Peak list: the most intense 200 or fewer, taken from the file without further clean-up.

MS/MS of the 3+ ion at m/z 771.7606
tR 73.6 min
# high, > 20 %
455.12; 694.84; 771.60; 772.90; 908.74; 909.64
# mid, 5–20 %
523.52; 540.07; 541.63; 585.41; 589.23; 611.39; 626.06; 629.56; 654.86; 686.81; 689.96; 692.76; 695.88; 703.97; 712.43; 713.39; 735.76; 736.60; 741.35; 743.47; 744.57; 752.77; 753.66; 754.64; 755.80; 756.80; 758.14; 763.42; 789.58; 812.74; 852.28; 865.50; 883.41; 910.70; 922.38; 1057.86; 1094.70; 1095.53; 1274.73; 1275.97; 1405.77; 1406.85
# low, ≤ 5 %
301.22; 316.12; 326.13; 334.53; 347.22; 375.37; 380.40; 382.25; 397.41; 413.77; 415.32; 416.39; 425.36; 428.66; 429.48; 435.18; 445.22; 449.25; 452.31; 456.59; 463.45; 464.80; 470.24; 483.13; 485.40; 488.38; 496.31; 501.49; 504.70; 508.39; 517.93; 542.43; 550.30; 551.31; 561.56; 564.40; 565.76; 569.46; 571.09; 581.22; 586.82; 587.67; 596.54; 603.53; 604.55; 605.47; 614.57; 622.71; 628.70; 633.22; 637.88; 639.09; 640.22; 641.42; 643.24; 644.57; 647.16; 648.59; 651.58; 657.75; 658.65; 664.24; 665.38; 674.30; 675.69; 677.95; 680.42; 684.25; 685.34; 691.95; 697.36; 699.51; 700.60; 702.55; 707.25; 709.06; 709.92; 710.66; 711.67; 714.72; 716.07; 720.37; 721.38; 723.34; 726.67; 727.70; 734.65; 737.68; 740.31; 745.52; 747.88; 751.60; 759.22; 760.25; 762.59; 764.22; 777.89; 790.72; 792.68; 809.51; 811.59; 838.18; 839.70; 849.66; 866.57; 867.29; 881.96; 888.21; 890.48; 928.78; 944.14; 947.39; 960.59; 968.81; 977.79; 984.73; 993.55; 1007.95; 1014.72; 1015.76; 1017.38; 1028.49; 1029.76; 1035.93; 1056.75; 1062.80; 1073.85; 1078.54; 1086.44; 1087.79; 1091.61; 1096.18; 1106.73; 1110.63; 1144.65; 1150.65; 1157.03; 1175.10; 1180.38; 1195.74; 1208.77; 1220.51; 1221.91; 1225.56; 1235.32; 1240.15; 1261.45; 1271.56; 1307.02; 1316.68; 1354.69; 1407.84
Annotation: 347.22 is y3 +SLK, 611.39 is y5 +YT, 712.43 is y6 +T, 811.59 is y7 +V, 908.74 is y8 +P, 455.12 is y8^2+, 1094.70 is y10 +SV, 865.50 is b8, 1106.73 is b10 +KL, 1405.77 is b13 +LSV, 694.84 is b13-H2O^2+ or b13-NH3^2+, 866.57 is b8 iso1, 909.64 is y8 iso1, 1095.53 is y10 iso1, 1406.85 is b13 iso1
Proposed peptide: SLGYETDVKLLSVPVTYTSLK
Posterior probability: 99%
Mods: none | Precursor error: +3.6 ppm | Intensity explained: 28% | Backbone bonds with an ion: 8 of 20 | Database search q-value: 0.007 | Observed mass: 2312.260 Da

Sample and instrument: Cleavage enzyme: trypsin. MS instrument: LTQ Orbitrap Elite. MS2 resolution: low (0.5 m/z tolerance).